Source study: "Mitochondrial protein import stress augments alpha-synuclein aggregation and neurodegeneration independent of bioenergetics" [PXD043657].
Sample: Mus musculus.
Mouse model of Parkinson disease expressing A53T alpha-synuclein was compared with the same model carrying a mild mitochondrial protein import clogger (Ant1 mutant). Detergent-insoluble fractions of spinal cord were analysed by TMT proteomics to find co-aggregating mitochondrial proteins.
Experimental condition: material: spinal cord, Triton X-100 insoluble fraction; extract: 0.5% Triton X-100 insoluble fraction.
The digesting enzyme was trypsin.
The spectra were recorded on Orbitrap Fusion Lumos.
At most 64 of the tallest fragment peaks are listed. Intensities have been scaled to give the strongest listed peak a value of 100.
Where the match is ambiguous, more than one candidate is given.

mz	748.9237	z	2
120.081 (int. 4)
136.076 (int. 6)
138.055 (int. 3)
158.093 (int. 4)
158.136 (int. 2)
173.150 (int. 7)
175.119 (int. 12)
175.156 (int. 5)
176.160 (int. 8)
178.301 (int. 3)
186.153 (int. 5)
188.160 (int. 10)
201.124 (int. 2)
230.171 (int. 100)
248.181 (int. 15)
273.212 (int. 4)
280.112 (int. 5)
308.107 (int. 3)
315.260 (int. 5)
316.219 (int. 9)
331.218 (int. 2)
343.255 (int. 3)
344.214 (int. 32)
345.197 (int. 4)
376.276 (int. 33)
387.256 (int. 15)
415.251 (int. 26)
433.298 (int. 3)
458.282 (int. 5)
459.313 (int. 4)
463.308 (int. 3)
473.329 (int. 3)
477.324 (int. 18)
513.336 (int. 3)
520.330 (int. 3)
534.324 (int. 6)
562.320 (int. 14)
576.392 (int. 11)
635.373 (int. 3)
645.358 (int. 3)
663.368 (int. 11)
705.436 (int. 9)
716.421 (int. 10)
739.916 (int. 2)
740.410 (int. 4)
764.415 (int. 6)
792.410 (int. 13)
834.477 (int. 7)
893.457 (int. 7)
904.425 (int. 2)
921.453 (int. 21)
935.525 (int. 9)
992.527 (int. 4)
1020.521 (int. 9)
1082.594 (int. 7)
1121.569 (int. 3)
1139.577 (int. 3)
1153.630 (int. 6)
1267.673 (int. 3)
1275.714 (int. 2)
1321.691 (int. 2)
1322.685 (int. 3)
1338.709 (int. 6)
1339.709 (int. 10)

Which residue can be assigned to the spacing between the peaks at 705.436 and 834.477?
Here the gap is 129.041, a match for glutamate (E) with its residue mass of 129.043.

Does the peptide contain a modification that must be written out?
Yes. To be listed: a TMT 6/10/11-plex tag on the N-terminus and a TMT 6/10/11-plex tag on K9.

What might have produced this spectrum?
(+229.16)-NAFTEEVTK(+229.16), probability 99%

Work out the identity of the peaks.
120.081 is immonium F, 201.124 is int(VT), 230.171 is intact tag, 316.219 is a1, 344.214 is b1, 376.276 is y1, 387.256 is a2, 415.251 is b2, 459.313 is y2-H2O, 477.324 is y2, 534.324 is a3, 562.320 is b3, 576.392 is y3, 635.373 is a4, 645.358 is b4-H2O, 663.368 is b4, 705.436 is y4, 739.916 is precursor-H2O++, 740.410 is precursor-NH3++, 764.415 is a5, 792.410 is b5, 834.477 is y5, 893.457 is a6, 904.425 is b6-NH3, 921.453 is b6, 935.525 is y6, 992.527 is a7, 1020.521 is b7, 1082.594 is y7, 1121.569 is b8, 1153.630 is y8